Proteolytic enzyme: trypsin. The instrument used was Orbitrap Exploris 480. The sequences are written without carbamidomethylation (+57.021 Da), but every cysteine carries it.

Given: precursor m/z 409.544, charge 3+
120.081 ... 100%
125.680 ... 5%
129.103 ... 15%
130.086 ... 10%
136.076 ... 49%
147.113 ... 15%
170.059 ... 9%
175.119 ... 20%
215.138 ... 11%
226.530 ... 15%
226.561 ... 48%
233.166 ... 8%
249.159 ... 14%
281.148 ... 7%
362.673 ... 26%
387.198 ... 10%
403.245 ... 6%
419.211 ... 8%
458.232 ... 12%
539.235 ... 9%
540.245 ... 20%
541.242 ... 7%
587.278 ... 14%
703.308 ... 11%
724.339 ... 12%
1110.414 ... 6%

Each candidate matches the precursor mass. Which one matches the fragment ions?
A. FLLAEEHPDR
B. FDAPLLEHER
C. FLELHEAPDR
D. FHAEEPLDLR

Final answer: C, FLELHEAPDR. b and y ions with a match: 2 for A, 1 for B, 7 for C and 1 for D.

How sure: very high, 99%
Fragment annotation:
175.119  y1
387.198  y3
458.232  y4
587.278  y5
724.339  y6
362.673  y6(2+)
419.211  y7(2+)
233.166  a2
120.081  immonium F